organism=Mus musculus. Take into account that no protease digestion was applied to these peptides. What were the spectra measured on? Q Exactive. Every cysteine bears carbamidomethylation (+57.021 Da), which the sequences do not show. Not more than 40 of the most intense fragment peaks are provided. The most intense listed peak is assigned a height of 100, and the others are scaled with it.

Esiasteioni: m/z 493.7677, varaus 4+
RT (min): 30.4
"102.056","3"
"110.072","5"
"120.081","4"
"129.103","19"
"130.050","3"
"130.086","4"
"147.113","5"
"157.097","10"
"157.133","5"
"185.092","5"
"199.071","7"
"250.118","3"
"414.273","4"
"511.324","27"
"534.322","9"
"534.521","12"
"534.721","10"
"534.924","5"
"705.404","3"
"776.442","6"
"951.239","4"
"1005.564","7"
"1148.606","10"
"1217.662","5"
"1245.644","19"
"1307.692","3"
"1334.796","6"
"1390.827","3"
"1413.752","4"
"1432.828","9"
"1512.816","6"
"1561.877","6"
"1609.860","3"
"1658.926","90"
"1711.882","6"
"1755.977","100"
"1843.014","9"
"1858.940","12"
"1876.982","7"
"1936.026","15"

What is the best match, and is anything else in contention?
[+42.0106]-SSPPEGKLETKAGHPPAVK (99%)

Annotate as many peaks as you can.
147.113 y1
414.273 y4
511.324 y5
705.404 y7
776.442 y8
1432.828 y14
1561.877 y15
1658.926 y16
1755.977 y17
1843.014 y18
130.050 b1
129.103 y1-H2O
130.086 y1-NH3
199.071 b2-H2O
102.056 a1
157.097 int. SP-CO
185.092 int. SP
110.072 immonium H

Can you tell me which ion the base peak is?
The ion at m/z 1755.977 is y17, corresponding to the last 17 residues (PPEGKLETKAGHPPAVK), charge 1+.

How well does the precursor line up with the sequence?
The mass error is -0.4 ppm, as the calculated m/z is 493.7679.